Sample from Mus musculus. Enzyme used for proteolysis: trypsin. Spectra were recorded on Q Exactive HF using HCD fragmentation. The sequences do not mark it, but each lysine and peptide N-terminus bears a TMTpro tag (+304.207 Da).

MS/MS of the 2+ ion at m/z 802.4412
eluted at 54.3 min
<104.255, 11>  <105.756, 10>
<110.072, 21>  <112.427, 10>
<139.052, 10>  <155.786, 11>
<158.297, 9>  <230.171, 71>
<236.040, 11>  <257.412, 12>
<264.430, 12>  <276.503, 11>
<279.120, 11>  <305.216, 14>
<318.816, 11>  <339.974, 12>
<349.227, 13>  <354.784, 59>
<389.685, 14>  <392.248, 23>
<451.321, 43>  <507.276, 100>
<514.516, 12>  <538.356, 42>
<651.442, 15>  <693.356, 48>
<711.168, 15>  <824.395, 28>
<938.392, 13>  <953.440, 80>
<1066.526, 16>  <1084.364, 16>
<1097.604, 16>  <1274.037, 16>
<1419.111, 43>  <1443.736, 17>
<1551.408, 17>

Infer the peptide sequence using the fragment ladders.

A precursor at m/z 802.4412 with charge 2+ means a neutral mass of 1602.868 Da.

y ladder as read from the C-terminus, with water plus a proton (19.018) as the base:
y1 451.321: +432.303 = K(+304.21)
y2 538.356: +87.035 = S
y3 651.442: +113.086 = L/I
y 1097.604: +446.162 = a gap, left open
Subtract the last y ion from the whole peptide (MH+): 506.27 = a mass that would fit A + M, or C + V, or D + S, after taking off the terminal +304.21

Starting from a proton (1.007), the b series reads from the N-terminus:
b1 392.248: +391.241 = S with the terminal +304.21
b2 507.276: +115.028 = D
b3 693.356: +186.080 = W
b4 824.395: +131.039 = M
b5 953.440: +129.045 = E
b6 1066.526: +113.086 = L/I
Delta (MH+ - H2O - last b): 519.34 = a mass that would fit K(+304.21) + S

Matched peptide: SDWMELSK. Calculated mass: 1602.857 Da. Telling L from I takes more than these masses.

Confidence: near certain
Identified fragments: whole tag = 305.216; b1 = 392.248; y1 = 451.321; b2 = 507.276; y2 = 538.356; y3 = 651.442; b3 = 693.356; b4 = 824.395; b5 = 953.440; b6 = 1066.526; y6 = 1097.604